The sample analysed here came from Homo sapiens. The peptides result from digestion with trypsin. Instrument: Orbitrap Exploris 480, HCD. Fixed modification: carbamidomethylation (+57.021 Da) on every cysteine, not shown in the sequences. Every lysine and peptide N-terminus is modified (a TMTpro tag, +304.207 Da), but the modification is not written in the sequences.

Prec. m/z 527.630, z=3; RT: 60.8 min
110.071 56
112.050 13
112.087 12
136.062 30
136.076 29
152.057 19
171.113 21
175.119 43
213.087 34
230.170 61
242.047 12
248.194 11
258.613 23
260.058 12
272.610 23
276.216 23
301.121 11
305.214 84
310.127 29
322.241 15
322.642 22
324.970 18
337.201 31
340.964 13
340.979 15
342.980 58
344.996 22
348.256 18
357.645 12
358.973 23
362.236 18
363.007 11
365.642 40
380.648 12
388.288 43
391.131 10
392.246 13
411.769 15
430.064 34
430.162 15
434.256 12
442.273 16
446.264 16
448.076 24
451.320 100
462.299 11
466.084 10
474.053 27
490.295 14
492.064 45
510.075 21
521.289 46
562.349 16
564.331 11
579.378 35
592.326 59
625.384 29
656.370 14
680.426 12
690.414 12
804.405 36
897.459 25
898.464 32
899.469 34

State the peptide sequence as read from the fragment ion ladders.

The neutral mass of the precursor (m/z 527.630, 3+) is 1579.868 Da.

y series, C-terminal residue first, counted from water plus a proton (19.018):
y1 451.320: +432.302 = K(+304.21)
y2 579.378: +128.058 = Q
y3 680.426: +101.048 = T
From the final y ion to the full peptide (MH+): 900.45 = a gap that this step does not resolve

b ions, from the N-terminus, starting at a proton (1.007):
b1 392.246: +391.239 = S with the terminal +304.21
b2 521.289: +129.043 = E
b3 592.326: +71.037 = A
b5 804.405: +212.079 = possibly D + P (order not shown)

The complement of y 680.426 lies 97.05 from b 804.405: P

Putting the steps together: SEA(212.079 Da)PTQK. This is not a full sequence.

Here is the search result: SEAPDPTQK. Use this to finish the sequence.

212.079 = PD (calculated 212.080)
The whole peptide comes to 1579.870 Da, against 1579.868 measured.

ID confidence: 99%
Ions assigned: y1 (451.320); whole tag (305.214); b3 (592.326); b2 (521.289); b5 (804.405); y2 (579.378); y2-NH3 (562.349); b1 (392.246); y3 (680.426); a3 (564.331)